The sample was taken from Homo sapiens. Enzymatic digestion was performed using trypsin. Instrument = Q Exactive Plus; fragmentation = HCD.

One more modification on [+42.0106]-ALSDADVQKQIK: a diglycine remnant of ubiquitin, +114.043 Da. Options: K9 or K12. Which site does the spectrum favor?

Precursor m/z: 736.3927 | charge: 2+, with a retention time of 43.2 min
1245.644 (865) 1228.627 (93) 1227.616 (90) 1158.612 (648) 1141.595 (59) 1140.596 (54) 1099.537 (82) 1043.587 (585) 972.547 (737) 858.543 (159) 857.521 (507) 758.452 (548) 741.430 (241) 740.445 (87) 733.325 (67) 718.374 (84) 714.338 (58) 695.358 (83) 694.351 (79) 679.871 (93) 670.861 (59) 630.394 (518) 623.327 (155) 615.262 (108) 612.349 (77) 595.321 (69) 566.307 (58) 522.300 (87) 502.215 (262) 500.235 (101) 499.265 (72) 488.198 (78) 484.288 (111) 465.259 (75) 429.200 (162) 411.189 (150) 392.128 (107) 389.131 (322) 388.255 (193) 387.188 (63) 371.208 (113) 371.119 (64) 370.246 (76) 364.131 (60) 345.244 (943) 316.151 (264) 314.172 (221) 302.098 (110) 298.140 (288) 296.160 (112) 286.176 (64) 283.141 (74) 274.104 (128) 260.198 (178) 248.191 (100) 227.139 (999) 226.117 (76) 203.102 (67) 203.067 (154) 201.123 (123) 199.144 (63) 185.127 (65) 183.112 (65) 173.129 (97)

K9 bears the modification, and the peptide is [+42.0106]-ALSDADVQK[+114.0429]QIK. Putting the modification on K9 matches y2 at 260.198 and y3 at 388.255; putting it on K12 does not.

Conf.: 0.99
Peak annotations:
173.129 int. LS-CO
183.112 int. LS-H2O
199.144 a2
201.123 int. LS
203.067 int. SD
227.139 b2
260.198 y2
274.104 int. SDA
286.176 a3
296.160 b3-H2O
298.140 int. LSD-H2O
302.098 int. DAD
314.172 b3
316.151 int. LSD
370.246 y3-H2O
387.188 int. LSDA
388.255 y3
389.131 int. SDAD
411.189 b4-H2O
429.200 b4
484.288 int. K[+114.0429]QI
499.265 int. QK[+114.0429]Q
500.235 b5
522.300 y8++
612.349 int. QK[+114.0429]QI
615.262 b6
623.327 y10++
630.394 y4
670.861 y11-H2O++
679.871 y11++
714.338 b7
741.430 y5-NH3
758.452 y5
857.521 y6
972.547 y7
1043.587 y8
1140.596 y9-H2O
1141.595 y9-NH3
1158.612 y9
1228.627 y10-NH3
1245.644 y10